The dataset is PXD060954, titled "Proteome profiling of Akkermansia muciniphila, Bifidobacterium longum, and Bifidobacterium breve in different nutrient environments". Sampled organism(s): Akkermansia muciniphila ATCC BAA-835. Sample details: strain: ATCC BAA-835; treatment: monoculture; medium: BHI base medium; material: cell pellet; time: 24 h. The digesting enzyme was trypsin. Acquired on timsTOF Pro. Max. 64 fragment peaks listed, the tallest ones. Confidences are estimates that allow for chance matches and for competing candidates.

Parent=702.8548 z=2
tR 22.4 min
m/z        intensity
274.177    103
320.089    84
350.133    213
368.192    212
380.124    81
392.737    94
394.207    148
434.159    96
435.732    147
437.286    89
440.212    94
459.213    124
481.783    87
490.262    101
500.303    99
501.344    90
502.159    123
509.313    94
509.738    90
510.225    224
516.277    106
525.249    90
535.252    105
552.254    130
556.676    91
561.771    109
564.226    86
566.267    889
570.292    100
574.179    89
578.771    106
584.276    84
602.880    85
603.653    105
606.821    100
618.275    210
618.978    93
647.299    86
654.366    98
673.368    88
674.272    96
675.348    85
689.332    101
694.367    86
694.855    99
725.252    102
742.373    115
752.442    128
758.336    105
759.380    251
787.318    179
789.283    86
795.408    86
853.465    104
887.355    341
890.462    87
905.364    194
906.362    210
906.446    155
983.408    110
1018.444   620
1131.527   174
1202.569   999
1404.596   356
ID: VNTAEM(ox)GDAIIAAL - 90%
Modified residues: oxidation on M6; Chemical formula: C59H101N15O22S; Calculated mass: 1403.6966 Da; Cleavages seen: 5 of 13; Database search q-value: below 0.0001; Neutral mass: 1403.695 Da
What each peak is: 274.18 [y3], 320.09 [int. M(ox)GD], 368.19 [b4-18], 887.36 [b9-18], 890.46 [y9], 905.36 [b9], 906.36 [b9 isotope], 1018.44 [b10], 1131.53 [b11], 1202.57 [b12]